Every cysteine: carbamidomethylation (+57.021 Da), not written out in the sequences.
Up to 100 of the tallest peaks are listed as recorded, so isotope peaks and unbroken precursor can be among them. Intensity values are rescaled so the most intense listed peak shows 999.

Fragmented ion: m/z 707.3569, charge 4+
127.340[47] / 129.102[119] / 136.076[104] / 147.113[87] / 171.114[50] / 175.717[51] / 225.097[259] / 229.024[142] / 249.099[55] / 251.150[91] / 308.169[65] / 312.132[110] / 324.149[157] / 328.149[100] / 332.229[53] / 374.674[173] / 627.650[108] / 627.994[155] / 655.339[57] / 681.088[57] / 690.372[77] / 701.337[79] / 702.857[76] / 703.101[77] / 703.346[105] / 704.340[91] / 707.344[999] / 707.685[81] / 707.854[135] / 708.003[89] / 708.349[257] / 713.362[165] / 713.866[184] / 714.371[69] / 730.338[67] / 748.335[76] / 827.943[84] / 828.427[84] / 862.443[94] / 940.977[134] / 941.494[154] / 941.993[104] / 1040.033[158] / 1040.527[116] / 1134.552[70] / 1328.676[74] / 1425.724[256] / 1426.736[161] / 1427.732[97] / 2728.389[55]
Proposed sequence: SHSPTHTPTPETKPPTEDELQQQIK [probable, 90%]
Formula: C121H192N34O44; Theoretical neutral mass: 2825.3832 Da; Error: +5.4 ppm; Protein's organism: Homo sapiens; Order not shown by the fragments: S1-H2, P4-H6, P8-T9, P10-E11, T12-K13, P15-I24
Marked peaks:
m/z 129.102: y1-H2O
m/z 147.113: y1
m/z 225.097: b2
m/z 312.132: b3
m/z 324.149: b6++
m/z 328.149: internal TPE
m/z 374.674: b7++
m/z 627.650: y16+++
m/z 701.337: b13++
m/z 702.857: precursor-H2O++++
m/z 703.101: precursor-NH3++++
m/z 703.346: precursor-NH3++++ iso1
m/z 713.362: y12++
m/z 713.866: y12++ iso1
m/z 714.371: y12++ iso2
m/z 730.338: b7-H2O
m/z 748.335: b7
m/z 827.943: y14++
m/z 940.977: y16++
m/z 1040.033: y18++
m/z 1040.527: y18++ iso1
m/z 1328.676: y11
m/z 1425.724: y12
m/z 1426.736: y12 iso1
m/z 1427.732: y12 iso2

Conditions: Sample: Homo sapiens. The sample: material: frontal cortex; clinical group: Alzheimer's disease. The peptides come from proteins digested with trypsin. Tandem mass spectra were obtained on Orbitrap Eclipse by means of HCD fragmentation.